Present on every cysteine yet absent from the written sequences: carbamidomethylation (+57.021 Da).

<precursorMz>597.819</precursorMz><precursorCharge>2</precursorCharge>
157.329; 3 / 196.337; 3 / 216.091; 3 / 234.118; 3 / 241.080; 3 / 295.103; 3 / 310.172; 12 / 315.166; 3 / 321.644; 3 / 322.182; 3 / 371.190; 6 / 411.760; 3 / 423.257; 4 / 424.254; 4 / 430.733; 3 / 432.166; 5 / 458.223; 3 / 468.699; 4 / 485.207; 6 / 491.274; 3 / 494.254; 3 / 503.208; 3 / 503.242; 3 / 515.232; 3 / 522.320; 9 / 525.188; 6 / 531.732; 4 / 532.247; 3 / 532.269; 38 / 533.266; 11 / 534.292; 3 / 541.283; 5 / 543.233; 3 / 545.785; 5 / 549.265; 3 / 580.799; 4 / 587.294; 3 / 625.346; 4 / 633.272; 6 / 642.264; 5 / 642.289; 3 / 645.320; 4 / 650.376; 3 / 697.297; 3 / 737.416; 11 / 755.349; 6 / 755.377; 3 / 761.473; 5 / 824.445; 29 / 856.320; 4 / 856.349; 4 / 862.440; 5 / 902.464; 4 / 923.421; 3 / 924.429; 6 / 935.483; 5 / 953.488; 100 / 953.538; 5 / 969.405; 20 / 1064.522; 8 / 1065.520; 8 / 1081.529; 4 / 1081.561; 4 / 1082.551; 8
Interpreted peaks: 953.488 y8, 532.269 y9-H2O++, 824.445 y7, 310.172 y2, 737.416 y6, 522.320 y4, 1065.520 y9-NH3 isotope, 1064.522 y9-NH3, 755.349 b7-NH3, 371.190 b3, 935.483 y8-H2O, 541.283 y9++, 432.166 internal-QESS, 423.257 y3, 1081.561 y9, 458.223 b4, 650.376 y5, 315.166 internal-SQV
Rank 1: IQESSQVLYK
How sure: near certain, 99%
Lower-ranked matches: nothing close
Explained intensity: 56%
Backbone bonds with an ion: 8 of 9
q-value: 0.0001
Source protein: tRNA (32-2'-O)-methyltransferase regulator THADA (THADA, Q6YHU6)
Order taken from the database: Y9-K10

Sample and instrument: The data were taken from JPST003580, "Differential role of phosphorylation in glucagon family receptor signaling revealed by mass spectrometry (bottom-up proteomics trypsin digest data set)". The origin of the sample is Homo sapiens. Experimental condition: strain: FreeStyle 293-F; material: cells; treatment: vehicle (DMSO); time: 10 min. Protease: trypsin.